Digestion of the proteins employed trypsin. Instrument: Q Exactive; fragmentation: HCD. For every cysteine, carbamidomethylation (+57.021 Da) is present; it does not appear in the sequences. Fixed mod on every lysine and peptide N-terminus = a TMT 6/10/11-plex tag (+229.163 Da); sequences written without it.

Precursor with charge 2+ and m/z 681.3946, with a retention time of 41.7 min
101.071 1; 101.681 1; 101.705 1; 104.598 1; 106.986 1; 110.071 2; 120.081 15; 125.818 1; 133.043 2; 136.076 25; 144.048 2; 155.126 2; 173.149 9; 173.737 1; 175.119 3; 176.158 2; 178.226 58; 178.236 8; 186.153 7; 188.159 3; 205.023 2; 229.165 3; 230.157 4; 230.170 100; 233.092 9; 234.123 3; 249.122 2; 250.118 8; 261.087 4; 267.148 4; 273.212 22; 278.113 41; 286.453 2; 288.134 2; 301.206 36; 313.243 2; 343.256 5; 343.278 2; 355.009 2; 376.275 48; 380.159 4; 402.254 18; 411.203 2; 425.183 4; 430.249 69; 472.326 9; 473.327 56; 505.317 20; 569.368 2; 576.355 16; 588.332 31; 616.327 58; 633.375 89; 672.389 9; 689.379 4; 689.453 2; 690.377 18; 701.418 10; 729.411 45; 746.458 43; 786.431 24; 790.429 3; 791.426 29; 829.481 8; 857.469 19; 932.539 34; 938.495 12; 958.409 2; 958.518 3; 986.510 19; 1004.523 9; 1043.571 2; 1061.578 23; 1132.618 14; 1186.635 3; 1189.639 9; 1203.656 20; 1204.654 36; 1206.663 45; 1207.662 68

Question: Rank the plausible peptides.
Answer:
1. AEWLGAEK 0.99

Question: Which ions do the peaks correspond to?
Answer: 230.170 tag ion, 273.212 a1, 301.206 b1, 376.275 y1, 402.254 a2, 430.249 b2, 505.317 y2, 576.355 y3, 588.332 a3, 616.327 b3, 633.375 y4, 672.389 prec-H2O++, 701.418 a4, 729.411 b4, 746.458 y5, 786.431 b5, 857.469 b6, 932.539 y6, 958.518 a7, 986.510 b7, 1043.571 y7-H2O, 1061.578 y7